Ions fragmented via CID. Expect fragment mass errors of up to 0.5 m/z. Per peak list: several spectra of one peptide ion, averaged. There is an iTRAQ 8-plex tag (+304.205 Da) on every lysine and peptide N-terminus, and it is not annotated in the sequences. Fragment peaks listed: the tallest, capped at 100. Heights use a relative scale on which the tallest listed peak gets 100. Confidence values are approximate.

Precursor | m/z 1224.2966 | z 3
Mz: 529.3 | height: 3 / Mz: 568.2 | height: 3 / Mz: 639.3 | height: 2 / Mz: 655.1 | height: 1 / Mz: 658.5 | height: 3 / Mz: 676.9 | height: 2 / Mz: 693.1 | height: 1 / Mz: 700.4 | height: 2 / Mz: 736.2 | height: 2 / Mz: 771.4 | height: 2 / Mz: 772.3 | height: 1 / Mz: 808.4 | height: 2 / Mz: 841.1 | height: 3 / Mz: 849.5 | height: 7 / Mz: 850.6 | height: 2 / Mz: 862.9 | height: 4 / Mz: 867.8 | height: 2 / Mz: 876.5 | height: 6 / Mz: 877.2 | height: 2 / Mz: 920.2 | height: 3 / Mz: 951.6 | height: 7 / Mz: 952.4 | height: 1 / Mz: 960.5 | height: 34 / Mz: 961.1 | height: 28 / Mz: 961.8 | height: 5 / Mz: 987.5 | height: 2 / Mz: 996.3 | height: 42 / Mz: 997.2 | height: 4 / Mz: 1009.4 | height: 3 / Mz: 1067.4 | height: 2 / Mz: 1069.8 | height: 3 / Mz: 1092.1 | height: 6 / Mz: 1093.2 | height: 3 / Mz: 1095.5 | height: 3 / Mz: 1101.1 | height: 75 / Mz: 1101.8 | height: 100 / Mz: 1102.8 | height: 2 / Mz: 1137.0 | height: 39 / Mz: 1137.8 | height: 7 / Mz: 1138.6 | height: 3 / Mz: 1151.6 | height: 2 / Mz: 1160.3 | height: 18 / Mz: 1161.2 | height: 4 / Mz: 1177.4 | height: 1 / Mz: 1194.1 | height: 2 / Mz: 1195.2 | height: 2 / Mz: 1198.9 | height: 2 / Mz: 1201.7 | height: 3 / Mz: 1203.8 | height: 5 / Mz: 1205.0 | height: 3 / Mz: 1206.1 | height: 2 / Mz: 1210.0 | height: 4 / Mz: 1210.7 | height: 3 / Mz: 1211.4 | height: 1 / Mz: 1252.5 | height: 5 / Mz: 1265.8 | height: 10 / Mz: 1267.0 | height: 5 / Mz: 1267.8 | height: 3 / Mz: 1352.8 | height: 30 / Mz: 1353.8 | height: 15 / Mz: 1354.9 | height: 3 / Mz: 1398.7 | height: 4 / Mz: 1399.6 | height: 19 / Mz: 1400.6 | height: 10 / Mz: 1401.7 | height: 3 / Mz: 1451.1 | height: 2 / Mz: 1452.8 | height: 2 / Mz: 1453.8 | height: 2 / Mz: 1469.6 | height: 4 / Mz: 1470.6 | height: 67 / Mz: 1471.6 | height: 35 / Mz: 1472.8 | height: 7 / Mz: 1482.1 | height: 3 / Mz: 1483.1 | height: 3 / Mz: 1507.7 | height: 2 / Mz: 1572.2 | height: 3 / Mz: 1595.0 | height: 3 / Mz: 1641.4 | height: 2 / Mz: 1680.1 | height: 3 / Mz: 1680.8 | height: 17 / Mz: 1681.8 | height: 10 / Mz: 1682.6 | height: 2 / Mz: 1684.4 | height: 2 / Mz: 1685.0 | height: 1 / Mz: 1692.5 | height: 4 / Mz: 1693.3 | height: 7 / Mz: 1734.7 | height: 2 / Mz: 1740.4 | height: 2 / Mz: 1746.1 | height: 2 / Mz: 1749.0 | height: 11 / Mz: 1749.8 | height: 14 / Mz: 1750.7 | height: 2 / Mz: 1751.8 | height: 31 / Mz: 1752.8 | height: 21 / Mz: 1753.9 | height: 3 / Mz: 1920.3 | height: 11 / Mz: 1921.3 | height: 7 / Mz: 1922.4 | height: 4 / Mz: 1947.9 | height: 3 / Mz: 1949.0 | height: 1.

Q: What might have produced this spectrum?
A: SGDEDSNENFAPLAPVELESPVGQLLEQILR [firm, 99%]

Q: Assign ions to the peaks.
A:
ion	m/z
y4	529.3
y5	658.5
y17-H2O++	951.6
y17++	960.5
y18++	996.3
b7	1009.4
y20-H2O++	1092.1
b18++	1095.5
y20++	1101.1
y21++	1137.0
b19++	1160.3
b9	1252.5
y11	1265.8
y12	1352.8
y12 isotope	1353.8
b10	1399.6
b10 isotope	1400.6
b11	1470.6
b11 isotope	1471.6
y14	1595.0
b13	1680.8
b13 isotope	1681.8
b29++	1692.5
b14-NH3	1734.7
b30++	1749.0
b14	1751.8
b14 isotope	1752.8
y17	1920.3
y17 isotope	1921.3
b16	1947.9
b16 isotope	1949.0

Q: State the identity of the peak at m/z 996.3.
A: The ion y18++ accounts for m/z 996.3: the last 18 residues (APVELESPVGQLLEQILR), charge 2+.

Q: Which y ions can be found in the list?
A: y4, y5, y11, y12, y14, y17, y18, y20 and y21.

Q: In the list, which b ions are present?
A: b7, b9, b10, b11, b13, b14, b16, b18, b19, b29 and b30.